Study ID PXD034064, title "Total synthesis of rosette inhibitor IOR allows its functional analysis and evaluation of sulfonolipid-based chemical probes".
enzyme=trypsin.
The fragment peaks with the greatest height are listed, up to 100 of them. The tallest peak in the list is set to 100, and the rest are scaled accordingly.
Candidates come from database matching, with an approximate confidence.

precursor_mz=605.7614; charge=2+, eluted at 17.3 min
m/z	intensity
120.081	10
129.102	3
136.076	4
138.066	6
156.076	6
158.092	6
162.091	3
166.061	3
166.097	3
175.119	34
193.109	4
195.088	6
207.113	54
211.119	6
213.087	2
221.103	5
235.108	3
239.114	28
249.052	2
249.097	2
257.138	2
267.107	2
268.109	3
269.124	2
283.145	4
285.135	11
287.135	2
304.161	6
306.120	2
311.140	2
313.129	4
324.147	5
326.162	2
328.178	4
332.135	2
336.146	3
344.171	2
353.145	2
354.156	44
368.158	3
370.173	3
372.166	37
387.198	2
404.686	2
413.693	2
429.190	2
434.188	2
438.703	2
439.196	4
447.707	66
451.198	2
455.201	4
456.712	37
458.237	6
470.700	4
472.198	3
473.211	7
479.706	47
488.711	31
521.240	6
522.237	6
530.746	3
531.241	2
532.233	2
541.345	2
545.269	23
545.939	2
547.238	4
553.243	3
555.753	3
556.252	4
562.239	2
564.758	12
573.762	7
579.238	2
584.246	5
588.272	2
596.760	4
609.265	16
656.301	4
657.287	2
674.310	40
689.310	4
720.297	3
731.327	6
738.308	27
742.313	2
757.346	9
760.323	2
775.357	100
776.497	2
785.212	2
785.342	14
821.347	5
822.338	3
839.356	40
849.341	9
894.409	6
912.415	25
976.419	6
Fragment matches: y1 = 175.119; y2 = 304.161; y3 = 451.198; y4 = 522.237; y5 = 609.265; y6 = 738.308; y7 = 839.356; y8 = 976.419; y8(2+) = 488.711; y9(2+) = 562.239; b2 = 235.108; b3 = 372.166; b4 = 473.211; b7 = 760.323; y1-17 = 158.092; y2-17 = 287.135; y3-64 = 387.198; y4-64 = 458.237; y5-64 = 545.269; y6-64 = 674.310; y6-18 = 720.297; y7-64 = 775.357; y7-18 = 821.347; y7-17 = 822.338; y8-64 = 912.415; y8-64(2+) = 456.712; y8-18(2+) = 479.706; y9-18(2+) = 553.243; b3-18 = 354.156; b4-18 = 455.201; b5-18 = 584.246; b6-18(2+) = 336.146; b7-18 = 742.313; a2 = 207.113; a3 = 344.171; parent-64(2+) = 573.762; parent-18(2+) = 596.760; int. HT-28 = 211.119; int. HT-18 = 221.103; int. HT = 239.114; int. FH-28 = 257.138; int. FH = 285.135; int. HTE = 368.158; imm F = 120.081
Interpretation: SFHTESAM(+15.99)ER (prob. 99%)
Formula: C49H75N15O19S
Calculated mass: 1209.5084 Da
Precursor error: -0.2 ppm
Matched intensity: 73%
Cleavages seen: 9 of 9
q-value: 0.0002
Neutral mass: 1209.508 Da